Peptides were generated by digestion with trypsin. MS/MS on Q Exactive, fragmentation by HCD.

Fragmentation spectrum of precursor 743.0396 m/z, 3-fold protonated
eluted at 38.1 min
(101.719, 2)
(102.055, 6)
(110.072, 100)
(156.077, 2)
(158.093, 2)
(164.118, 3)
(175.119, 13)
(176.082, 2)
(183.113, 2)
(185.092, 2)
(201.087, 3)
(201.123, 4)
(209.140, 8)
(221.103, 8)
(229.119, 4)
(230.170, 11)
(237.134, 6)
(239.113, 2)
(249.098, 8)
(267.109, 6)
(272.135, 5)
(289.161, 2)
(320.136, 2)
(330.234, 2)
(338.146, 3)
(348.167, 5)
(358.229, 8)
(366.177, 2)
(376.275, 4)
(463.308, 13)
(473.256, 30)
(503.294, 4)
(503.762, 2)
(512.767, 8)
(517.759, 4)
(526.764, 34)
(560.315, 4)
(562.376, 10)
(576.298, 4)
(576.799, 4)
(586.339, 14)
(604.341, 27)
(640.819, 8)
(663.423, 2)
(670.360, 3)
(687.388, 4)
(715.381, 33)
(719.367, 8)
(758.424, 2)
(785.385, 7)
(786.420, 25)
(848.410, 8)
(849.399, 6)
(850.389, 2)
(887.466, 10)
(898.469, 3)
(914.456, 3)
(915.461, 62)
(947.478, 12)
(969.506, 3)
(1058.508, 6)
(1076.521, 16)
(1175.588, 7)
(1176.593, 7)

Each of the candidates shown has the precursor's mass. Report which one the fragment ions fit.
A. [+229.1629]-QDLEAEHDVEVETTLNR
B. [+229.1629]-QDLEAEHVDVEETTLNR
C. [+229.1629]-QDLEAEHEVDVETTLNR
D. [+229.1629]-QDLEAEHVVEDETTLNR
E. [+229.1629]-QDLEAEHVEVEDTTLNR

Choose E, [+229.1629]-QDLEAEHVEVEDTTLNR. Totals of matched b and y ions: 12 for A, 14 for B, 14 for C, 15 for D and 18 for E.

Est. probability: 99%
Marked peaks: 102.055 -> imm E | 110.072 -> imm H | 158.093 -> y1-NH3 | 175.119 -> y1 | 201.087 -> int EA | 201.123 -> int DL-CO | 209.140 -> int HV-CO | 229.119 -> int DL | 230.170 -> tag ion | 237.134 -> int HV | 239.113 -> int EH-CO | 249.098 -> int EH-H2O | 267.109 -> int EH | 272.135 -> y2-NH3 | 289.161 -> y2 | 320.136 -> int AEH-H2O | 330.234 -> a1 | 338.146 -> int AEH | 348.167 -> int EHV-H2O | 358.229 -> b1 | 366.177 -> int EHV | 473.256 -> b2 | 503.294 -> y4 | 517.759 -> b7-H2O++ | 526.764 -> b7++ | 576.298 -> b8++ | 576.799 -> b8++ M+1 | 586.339 -> b3 | 604.341 -> y5 | 640.819 -> b9++ | 687.388 -> a4 | 715.381 -> b4 | 719.367 -> y6 | 758.424 -> a5 | 786.420 -> b5 | 848.410 -> y7 | 887.466 -> a6 | 915.461 -> b6 | 947.478 -> y8 | 1058.508 -> y9-H2O | 1076.521 -> y9 | 1175.588 -> y10 | 1176.593 -> y10 M+1